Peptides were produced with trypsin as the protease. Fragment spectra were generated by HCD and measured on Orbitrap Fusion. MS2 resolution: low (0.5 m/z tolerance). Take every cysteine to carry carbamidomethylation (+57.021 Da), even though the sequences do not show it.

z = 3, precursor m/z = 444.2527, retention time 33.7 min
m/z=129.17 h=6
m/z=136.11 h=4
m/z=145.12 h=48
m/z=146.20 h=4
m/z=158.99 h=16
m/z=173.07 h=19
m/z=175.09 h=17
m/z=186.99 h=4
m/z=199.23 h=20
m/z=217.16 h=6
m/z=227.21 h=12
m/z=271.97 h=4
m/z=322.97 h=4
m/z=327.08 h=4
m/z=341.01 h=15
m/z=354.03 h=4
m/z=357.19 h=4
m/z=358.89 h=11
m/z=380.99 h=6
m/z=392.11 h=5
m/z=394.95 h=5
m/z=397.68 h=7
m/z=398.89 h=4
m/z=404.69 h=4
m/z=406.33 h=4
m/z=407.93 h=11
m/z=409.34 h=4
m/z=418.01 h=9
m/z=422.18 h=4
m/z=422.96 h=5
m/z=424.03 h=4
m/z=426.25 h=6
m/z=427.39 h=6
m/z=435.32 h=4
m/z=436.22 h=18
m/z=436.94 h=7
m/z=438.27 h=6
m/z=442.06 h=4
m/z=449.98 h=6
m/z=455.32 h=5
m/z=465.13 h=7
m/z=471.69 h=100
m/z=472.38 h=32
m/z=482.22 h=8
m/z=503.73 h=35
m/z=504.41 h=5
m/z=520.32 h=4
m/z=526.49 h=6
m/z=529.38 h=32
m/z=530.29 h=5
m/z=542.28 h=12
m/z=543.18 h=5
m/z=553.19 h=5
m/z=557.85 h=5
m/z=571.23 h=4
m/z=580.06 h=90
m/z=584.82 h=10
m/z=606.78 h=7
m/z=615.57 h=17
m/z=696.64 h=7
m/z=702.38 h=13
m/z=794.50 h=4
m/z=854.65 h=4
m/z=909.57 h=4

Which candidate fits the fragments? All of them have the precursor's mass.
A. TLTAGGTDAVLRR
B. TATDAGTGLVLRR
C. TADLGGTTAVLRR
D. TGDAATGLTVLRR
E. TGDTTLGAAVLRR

Choice B (TATDAGTGLVLRR).

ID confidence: 99%
Ions assigned:
- 145.12: a2
- 173.07: b2
- 175.09: y1
- 407.93: y7++
- 436.22: y8++
- 471.69: y9++
- 529.38: y10++
- 580.06: y11++
- 615.57: y12++